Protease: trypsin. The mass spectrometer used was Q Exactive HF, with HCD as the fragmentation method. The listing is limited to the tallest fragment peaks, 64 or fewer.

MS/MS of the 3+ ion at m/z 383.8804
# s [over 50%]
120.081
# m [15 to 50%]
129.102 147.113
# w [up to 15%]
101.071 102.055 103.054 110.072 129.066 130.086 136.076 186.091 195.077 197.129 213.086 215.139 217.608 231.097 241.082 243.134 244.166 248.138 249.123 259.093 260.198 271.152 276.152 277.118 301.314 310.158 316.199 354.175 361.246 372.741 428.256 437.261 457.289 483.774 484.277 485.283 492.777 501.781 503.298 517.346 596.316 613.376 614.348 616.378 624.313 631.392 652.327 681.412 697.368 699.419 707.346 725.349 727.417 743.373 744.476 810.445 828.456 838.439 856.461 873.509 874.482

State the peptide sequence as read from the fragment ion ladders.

The precursor ion (m/z 383.8804, charge 3+) has a neutral mass of 1148.619 Da.

y series, C-terminal residue first, counted from water plus a proton (19.018):
y1 147.113: +128.095 = K
y2 260.198: +113.085 = L/I
y3 361.246: +101.048 = T
y4 517.346: +156.100 = R
y5 631.392: +114.046 = N
y6 744.476: +113.084 = L/I
y7 873.509: +129.033 = E
Last y ion to whole peptide (MH+): 276.12 = tentatively E + F, order unknown

The steps fix [gap 276.12]ELNRTLK, where a mass stands for residues that they leave open. Leu and Ile weigh the same, so both are written L.

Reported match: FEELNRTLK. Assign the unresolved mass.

276.12: FE, 276.111 by calculation
The peptide's calculated mass is 1148.619 Da.

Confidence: near certain, 99%
Fragment annotation:
immonium E	102.055
immonium F	120.081
y1-H2O+	129.102
y1-NH3+	130.086
y1+	147.113
TL-H2O internal	197.129
TL internal	215.139
EE-CO internal	231.097
EE-H2O internal	241.082
EL internal	243.134
a2+	249.123
EE internal	259.093
y2+	260.198
NR internal	271.152
b2+	277.118
y5++	316.199
y3+	361.246
y6++	372.741
y7-H2O++	428.256
y7++	437.261
LNRT internal	485.283
y8-H2O++	492.777
y8++	501.781
y4+	517.346
y5-H2O+	613.376
y5+	631.392
y6+	744.476
y7+	873.509